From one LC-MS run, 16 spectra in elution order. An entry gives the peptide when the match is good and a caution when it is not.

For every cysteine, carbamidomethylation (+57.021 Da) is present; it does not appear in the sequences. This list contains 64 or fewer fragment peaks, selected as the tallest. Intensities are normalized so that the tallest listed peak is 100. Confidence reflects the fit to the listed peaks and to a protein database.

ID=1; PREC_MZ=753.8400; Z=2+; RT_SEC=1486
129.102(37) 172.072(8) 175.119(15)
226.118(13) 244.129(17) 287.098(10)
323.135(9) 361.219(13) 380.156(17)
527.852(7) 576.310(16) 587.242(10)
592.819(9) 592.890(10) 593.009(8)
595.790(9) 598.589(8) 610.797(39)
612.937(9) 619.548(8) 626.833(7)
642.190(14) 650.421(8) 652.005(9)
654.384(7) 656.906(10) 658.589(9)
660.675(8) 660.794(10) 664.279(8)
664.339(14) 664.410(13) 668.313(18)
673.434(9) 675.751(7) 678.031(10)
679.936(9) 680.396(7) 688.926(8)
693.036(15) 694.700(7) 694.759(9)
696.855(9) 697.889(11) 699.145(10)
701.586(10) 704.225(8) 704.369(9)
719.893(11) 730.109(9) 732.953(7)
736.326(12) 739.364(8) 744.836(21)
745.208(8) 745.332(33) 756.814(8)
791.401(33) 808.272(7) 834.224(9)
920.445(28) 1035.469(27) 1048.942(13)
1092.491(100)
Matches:
#1 GNDKGDESQSQSVR | high
Formula: C57H95N21O27
Calculated monoisotopic mass: 1505.6706 Da
Ions assigned: {"y10": 1092.491, "y11^2+": 610.797, "prec-17^2+": 745.332, "y7": 791.401, "y8": 920.445, "y9": 1035.469, "prec-18^2+": 744.836, "y12^2+": 668.313, "int. DK": 244.129, "y5": 576.310, "y1": 175.119, "y3": 361.219, "b6": 587.242, "b3": 287.098, "y6": 704.369, "b2": 172.072}

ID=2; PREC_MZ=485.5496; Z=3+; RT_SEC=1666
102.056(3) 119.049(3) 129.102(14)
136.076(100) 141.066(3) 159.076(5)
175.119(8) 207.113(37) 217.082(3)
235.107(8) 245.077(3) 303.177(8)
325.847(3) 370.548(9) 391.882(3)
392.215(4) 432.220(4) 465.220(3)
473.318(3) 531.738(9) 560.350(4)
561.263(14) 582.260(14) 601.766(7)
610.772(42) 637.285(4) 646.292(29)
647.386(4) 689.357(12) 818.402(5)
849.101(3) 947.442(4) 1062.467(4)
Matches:
#1 YAGTDEEKEEQR | high
Formula: C59H91N17O26
Calculated monoisotopic mass: 1453.6321 Da
Ions assigned: {"Y immonium": 136.076, "y10^2+": 610.772, "a2": 207.113, "y11^2+": 646.292, "y9^2+": 582.260, "y4": 561.263, "y5": 689.357, "y8^2+": 531.738, "y1": 175.119, "y2": 303.177, "b2": 235.107, "y10-18^2+": 601.766, "int. GT": 159.076, "y6": 818.402, "y3": 432.220, "y11-18^2+": 637.285, "y7": 947.442, "y8": 1062.467, "int. TD": 217.082, "y7-18^2+": 465.220, "int. DE": 245.077, "E immonium": 102.056, "int. GT-18": 141.066}

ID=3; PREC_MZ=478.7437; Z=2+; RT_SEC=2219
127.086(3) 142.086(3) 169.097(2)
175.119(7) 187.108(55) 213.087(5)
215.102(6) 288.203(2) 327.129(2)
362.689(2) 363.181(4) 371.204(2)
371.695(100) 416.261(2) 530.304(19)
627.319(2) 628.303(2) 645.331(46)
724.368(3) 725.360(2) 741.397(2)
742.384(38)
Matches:
#1 VDQTAAHSK | medium
Ions assigned: {"y7^2+": 371.695, "a2": 187.108, "y7": 742.384, "b2": 215.102, "y7-17^2+": 363.181, "y7-18": 724.368, "y7-18^2+": 362.689, "y3": 371.204, "y7-17": 725.360}

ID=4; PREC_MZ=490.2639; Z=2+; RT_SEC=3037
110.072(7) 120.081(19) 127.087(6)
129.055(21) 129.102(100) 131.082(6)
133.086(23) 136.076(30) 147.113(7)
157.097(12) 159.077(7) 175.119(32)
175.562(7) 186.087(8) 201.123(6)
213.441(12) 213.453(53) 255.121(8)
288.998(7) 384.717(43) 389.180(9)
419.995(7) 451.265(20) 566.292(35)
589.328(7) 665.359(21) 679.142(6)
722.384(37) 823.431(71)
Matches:
#1 GVTGVDLYR | high
Formula: C43H70N12O14
Calculated monoisotopic mass: 978.5134 Da
Ions assigned: {"a2": 129.102, "y7": 823.431, "y6": 722.384, "y4": 566.292, "y1": 175.119, "Y immonium": 136.076, "y5": 665.359, "y3": 451.265, "b2": 157.097, "int. TG": 159.077, "int. TG-28": 131.082, "int. VT": 201.123}

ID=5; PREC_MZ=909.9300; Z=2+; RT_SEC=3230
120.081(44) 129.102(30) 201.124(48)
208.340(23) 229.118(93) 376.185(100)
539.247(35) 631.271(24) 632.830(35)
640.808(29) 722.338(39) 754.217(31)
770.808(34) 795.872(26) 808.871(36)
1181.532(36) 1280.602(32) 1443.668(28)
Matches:
#1 DIFYVENQKEYENK | fairly high
Formula: C82H119N19O28
Calculated monoisotopic mass: 1817.8472 Da
Ions assigned: {"b3": 376.185, "b2": 229.118, "a2": 201.124, "F immonium": 120.081, "y11^2+": 722.338, "y9": 1181.532, "b4": 539.247, "y10": 1280.602, "y1-18": 129.102, "y10^2+": 640.808, "y11": 1443.668, "y12^2+": 795.872}

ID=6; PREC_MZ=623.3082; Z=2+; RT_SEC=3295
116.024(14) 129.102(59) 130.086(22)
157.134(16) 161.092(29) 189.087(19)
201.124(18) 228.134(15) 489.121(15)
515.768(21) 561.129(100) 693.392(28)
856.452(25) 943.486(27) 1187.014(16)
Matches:
#1 TSNSYTAGGLFK | fairly high
Formula: C55H84N14O19
Calculated monoisotopic mass: 1244.6037 Da
Ions assigned: {"y1-18": 129.102, "a2": 161.092, "y7": 693.392, "y9": 943.486, "y8": 856.452, "y1-17": 130.086, "b2": 189.087, "int. GGL": 228.134}

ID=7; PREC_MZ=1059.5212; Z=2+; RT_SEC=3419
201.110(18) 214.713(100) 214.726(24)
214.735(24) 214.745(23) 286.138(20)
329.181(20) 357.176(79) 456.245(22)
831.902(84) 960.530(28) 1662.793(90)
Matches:
#1 VAGEVPESTQCPSLTSLNTK | low
Ions assigned: {"y15": 1662.793, "y15^2+": 831.902, "b4": 357.176, "y9": 960.530, "b5": 456.245, "a4": 329.181, "int. GEV": 286.138}

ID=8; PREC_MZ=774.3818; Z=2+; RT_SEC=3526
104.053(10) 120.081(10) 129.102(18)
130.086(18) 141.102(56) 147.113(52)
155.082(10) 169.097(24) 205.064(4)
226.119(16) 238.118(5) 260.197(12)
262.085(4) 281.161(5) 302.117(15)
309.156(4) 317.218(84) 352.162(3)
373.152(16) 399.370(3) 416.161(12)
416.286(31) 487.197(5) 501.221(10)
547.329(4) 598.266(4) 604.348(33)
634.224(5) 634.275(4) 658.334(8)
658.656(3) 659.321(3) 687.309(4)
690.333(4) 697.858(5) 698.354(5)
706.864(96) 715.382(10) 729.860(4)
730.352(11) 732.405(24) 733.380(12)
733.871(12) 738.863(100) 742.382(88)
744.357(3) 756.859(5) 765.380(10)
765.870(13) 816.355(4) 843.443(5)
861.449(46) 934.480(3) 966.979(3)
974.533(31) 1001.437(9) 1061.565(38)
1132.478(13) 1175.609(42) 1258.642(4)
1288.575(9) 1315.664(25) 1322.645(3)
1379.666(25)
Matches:
#1 APGM(+15.99)NSLEQGMVGLK | high
Formula: C64H110N18O22S2
Calculated monoisotopic mass: 1546.7483 Da
Ions assigned: {"y14^2+": 738.863, "y14-64^2+": 706.864, "prec-64^2+": 742.382, "y3": 317.218, "a2": 141.102, "y1": 147.113, "y8": 861.449, "y11": 1175.609, "y10": 1061.565, "y6": 604.348, "y4": 416.286, "y9": 974.533, "y13-64": 1315.664, "y13": 1379.666, "y7": 732.405, "b2": 169.097, "y1-18": 129.102, "y1-17": 130.086, "b4": 373.152, "b3": 226.119, "int. PGM(+15.99)": 302.117, "prec-17^2+": 765.870, "b11": 1132.478, "y2": 260.197, "int. PGM(+15.99)N": 416.161, "y14-17^2+": 730.352, "y7-17": 715.382, "prec-18^2+": 765.380, "M immonium": 104.053, "int. PG": 155.082, "b10": 1001.437, "b13": 1288.575, "y13-64^2+": 658.334, "b5": 487.197, "y8-18": 843.443, "b8": 816.355, "y14-18^2+": 729.860, "int. GM(+15.99)": 205.064, "b7": 687.309, "y12-64": 1258.642, "y13^2+": 690.333, "b4-64": 309.156, "y5": 547.329, "int. M(+15.99)N": 262.085, "y12": 1322.645, "a7": 659.321}

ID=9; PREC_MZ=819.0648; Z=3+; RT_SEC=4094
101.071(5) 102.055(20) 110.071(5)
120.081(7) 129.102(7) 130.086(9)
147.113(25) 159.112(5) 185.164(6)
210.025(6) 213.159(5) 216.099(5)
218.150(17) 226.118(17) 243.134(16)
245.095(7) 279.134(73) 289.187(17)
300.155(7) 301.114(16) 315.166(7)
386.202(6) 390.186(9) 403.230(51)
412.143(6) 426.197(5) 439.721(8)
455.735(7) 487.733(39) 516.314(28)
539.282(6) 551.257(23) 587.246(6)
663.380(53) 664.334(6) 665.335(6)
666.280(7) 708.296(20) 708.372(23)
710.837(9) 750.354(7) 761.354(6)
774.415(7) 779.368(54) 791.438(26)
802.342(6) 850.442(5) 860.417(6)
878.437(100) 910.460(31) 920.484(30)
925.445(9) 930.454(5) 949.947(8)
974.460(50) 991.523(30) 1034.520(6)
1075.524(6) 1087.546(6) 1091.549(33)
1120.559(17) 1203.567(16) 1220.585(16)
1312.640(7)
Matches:
#1 AGSVELPASSPM(+15.99)PQLPPDTLEM(+15.99)R | fairly high
Formula: C104H171N27O37S2
Calculated monoisotopic mass: 2454.1771 Da
Ions assigned: {"y8": 974.460, "y8^2+": 487.733, "y8-64": 910.460, "E immonium": 102.055, "y20^2+": 1120.559, "y17^2+": 949.947, "y11": 1312.640, "b4": 315.166, "y8-64^2+": 455.735, "y5": 665.335, "y9": 1087.546, "b6-18": 539.282, "a2": 101.071, "b5-18": 426.197, "b3": 216.099}

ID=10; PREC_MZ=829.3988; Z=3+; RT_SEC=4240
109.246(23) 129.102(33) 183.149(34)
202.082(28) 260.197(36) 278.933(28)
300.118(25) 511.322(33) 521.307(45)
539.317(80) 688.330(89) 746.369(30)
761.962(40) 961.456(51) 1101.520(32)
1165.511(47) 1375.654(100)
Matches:
#1 VGAPTIPDSCLPLGM(+15.99)SQEDNQLK | fairly high
Formula: C104H172N28O38S2
Calculated monoisotopic mass: 2485.1829 Da
Ions assigned: {"y12": 1375.654, "y12^2+": 688.330, "b6": 539.317, "y8": 961.456, "y10": 1165.511, "b6-18": 521.307, "y2": 260.197, "a6": 511.322, "a2": 129.102, "y10-64": 1101.520, "y6": 746.369, "int. PDS": 300.118}

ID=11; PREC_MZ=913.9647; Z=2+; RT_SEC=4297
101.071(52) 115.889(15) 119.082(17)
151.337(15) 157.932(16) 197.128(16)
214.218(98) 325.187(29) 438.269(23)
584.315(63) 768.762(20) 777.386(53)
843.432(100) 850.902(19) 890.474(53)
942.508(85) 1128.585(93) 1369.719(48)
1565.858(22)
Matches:
#1 TCPVQLWVSATPPAGSR | fairly high
Formula: C80H127N23O24S
Calculated monoisotopic mass: 1825.9145 Da
Ions assigned: {"y9": 843.432, "y11": 1128.585, "y10": 942.508, "y6": 584.315, "Q immonium": 101.071, "y13": 1369.719, "int. PVQ": 325.187, "int. PVQL": 438.269, "y15": 1565.858, "int. PV": 197.128}

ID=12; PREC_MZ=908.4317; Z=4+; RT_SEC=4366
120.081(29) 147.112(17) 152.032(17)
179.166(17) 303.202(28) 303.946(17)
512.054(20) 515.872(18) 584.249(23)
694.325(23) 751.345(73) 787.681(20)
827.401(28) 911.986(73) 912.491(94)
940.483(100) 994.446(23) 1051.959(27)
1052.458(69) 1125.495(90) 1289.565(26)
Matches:
#1 KGWSGPDVIIEAQFDDSDSEDRHGNTSGLVDGVK | low
Ions assigned: {"b9": 940.483, "a9": 912.491, "y21^2+": 1125.495, "F immonium": 120.081, "b8": 827.401, "y3": 303.202, "y20^2+": 1051.959, "y24^2+": 1289.565, "y19^2+": 994.446, "y1": 147.112}

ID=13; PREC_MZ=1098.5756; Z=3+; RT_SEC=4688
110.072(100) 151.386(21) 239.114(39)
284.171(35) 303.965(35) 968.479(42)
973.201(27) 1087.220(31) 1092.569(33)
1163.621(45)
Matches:
#1 HTSTSNIQVGPPELTAISNHVSSPLELSIHK | low
Ions assigned: {"H immonium": 110.072, "y22^2+": 1163.621, "b9": 968.479, "b2": 239.114, "y2": 284.171}

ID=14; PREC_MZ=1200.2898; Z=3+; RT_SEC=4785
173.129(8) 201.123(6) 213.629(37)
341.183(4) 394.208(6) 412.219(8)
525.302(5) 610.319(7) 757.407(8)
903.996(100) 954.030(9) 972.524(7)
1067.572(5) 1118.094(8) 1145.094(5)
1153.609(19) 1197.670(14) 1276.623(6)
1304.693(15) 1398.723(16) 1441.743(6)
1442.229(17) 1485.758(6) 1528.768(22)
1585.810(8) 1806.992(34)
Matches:
#1 TVGTALSSSGMTSIATNNVPPVSSAAPKPTSWAAIAR | fairly high
Formula: C155H256N44O52S
Calculated monoisotopic mass: 3597.8461 Da
Ions assigned: {"y18^2+": 903.996, "y18": 1806.992, "y31^2+": 1528.768, "y23^2+": 1153.609, "y11": 1197.670, "a2": 173.129, "y22^2+": 1118.094, "y15^2+": 757.407, "b5-18": 412.219, "y9": 972.524, "b2": 201.123, "y29^2+": 1441.743, "y21^2+": 1067.572, "b6-18": 525.302, "y23-17^2+": 1145.094, "b4-18": 341.183}

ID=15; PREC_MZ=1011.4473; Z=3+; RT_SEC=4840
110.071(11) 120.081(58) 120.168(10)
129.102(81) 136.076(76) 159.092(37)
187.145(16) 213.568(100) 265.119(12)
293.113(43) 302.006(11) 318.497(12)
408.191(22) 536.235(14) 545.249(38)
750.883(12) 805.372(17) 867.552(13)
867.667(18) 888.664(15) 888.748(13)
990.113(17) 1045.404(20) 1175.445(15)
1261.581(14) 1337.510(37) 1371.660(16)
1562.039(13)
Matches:
#1 YEKDYCWEYFLSSNTLQM(+15.99)LHNM(+15.99)K | fairly high
Formula: C135H194N32O42S3
Calculated monoisotopic mass: 3031.3191 Da
Ions assigned: {"y1-18": 129.102, "Y immonium": 136.076, "F immonium": 120.081, "b2": 293.113, "y4": 545.249, "b9": 1337.510, "W immonium": 159.092, "y3": 408.191, "b7": 1045.404, "prec-64^3+": 990.113, "y6": 805.372, "y12-64": 1371.660, "b4": 536.235, "a2": 265.119, "H immonium": 110.071}

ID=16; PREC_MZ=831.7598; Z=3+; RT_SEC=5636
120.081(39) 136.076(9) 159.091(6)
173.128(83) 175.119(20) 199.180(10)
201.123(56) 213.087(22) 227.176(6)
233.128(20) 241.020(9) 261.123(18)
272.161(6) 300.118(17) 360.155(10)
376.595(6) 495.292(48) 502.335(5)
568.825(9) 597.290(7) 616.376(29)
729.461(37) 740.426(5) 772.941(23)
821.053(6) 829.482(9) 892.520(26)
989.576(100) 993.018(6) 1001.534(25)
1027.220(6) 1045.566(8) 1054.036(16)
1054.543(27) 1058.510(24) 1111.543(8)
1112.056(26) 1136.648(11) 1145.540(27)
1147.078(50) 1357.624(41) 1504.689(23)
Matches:
#1 SLADSLDRAESPDFPYLNTLLR | high
Formula: C110H173N29O37
Calculated monoisotopic mass: 2492.2547 Da
Ions assigned: {"y8": 989.576, "a2": 173.128, "b2": 201.123, "y20^2+": 1147.078, "y8^2+": 495.292, "b13": 1357.624, "F immonium": 120.081, "y6": 729.461, "y5": 616.376, "b11": 1145.540, "y18^2+ M+1": 1054.543, "y7": 892.520, "b10": 1058.510, "b14": 1504.689, "int. PD": 213.087, "y1": 175.119, "int. PY-28": 233.128, "int. PY": 261.123, "int. SPD": 300.118, "y18^2+": 1054.036, "y9": 1136.648, "int. LL-28": 199.180, "int. PDF": 360.155, "Y immonium": 136.076, "y9^2+": 568.825, "int. LL": 227.176, "b3": 272.161, "y4": 502.335}

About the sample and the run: Derived from Mus musculus. The study seeks RNA-binding proteins that prefer m6A-modified RNA, using a biotinylated RNA bait from a known m6A site in the Dlg4 (PSD-95) mRNA 3'-UTR. Lysates of a mouse hippocampal cell line were pulled down with m6A-RNA, unmodified A-RNA or no RNA, and the eluates were compared by proteomics. The sample: strain: mHippoE-2; material: hippocampal cell line lysate; extract: RNA pulldown, streptavidin-agarose, biotin elution. Digestion: trypsin. MS used: Q Exactive HF.